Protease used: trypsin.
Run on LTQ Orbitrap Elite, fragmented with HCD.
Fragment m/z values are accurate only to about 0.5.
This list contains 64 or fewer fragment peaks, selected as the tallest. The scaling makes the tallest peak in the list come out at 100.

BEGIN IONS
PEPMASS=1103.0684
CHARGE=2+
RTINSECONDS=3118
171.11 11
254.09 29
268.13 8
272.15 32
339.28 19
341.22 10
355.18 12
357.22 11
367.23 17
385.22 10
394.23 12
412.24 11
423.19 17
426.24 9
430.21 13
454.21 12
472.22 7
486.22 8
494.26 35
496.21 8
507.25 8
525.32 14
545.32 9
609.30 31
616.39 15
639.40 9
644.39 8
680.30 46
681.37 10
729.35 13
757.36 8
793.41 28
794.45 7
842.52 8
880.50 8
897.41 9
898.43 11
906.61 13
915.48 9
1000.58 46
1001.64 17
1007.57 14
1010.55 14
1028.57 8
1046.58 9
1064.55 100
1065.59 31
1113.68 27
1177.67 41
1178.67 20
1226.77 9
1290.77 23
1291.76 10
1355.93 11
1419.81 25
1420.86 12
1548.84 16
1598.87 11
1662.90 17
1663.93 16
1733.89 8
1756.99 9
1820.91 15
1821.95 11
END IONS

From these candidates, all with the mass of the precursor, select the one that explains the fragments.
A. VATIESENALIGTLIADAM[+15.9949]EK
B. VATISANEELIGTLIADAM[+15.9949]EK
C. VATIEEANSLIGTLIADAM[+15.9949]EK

Option B: VATISANEELIGTLIADAM[+15.9949]EK. Matched b and y ions stand at 17 for A, 21 for B and 16 for C.

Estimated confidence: 0.99
Peak identities:
mz,ion
1064.55,y10
680.30,y6
1000.58,a10
1177.67,y11
494.26,y4
272.15,b3
1065.59,y10 13C
609.30,y5
254.09,b3-H2O
793.41,y7
1113.68,a11
1419.81,y13
1290.77,y12
1178.67,y11 13C
367.23,b4-H2O
423.19,y3
1662.90,y15
1663.93,y15 13C
1548.84,y14
1820.91,y17
1010.55,b10-H2O
525.32,b6-H2O
1007.57,y9
906.61,y8
454.21,b5-H2O
1420.86,y13 13C
171.11,b2
1821.95,y17 13C
898.43,b9-NH3
357.22,a4
1291.76,y12 13C
385.22,b4
681.37,y6 13C
639.40,b7-H2O
1046.58,y10-H2O
915.48,b9
897.41,b9-H2O
1733.89,y16
1028.57,b10
472.22,b5
794.45,y7 13C